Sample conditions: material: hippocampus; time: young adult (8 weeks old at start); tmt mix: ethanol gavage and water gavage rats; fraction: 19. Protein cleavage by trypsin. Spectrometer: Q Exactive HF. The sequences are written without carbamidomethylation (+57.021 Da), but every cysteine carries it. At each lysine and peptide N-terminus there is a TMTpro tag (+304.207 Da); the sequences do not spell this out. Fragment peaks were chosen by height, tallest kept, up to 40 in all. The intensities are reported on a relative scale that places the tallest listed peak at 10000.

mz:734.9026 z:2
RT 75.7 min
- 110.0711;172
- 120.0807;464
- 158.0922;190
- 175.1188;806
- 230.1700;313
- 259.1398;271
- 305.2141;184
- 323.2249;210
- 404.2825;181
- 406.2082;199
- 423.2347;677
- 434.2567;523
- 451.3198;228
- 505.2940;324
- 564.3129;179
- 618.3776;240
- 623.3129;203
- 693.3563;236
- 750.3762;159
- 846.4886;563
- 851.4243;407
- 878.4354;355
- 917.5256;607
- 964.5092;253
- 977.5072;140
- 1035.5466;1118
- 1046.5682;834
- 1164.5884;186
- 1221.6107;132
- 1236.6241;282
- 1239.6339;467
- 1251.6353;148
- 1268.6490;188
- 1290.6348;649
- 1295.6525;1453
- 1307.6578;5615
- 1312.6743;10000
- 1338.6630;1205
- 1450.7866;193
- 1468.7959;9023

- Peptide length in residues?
  The peptide is 10 residues long.

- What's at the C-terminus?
  Arginine [R].

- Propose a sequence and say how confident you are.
  1. EALDLAEFTR: firm

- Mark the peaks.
  1468.7959  precursor
1035.5466  y9
1046.5682  b7
175.1188  y1
423.2347  y3
917.5256  b6
846.4886  b5
434.2567  b1
120.0807  immonium F
851.4243  y7
505.2940  b2
259.1398  y2-NH3
964.5092  y8
618.3776  b3
623.3129  y5
406.2082  y3-NH3
158.0922  y1-NH3
305.2141  whole tag
Another precursor seems to contribute: VCEGQVLPEMEIHLQTDAEK/4 at m/z 734.39, with y1 451.3198, b2 564.3129, b3 693.3563, b4 750.3762, b5 878.4354, b6 977.5072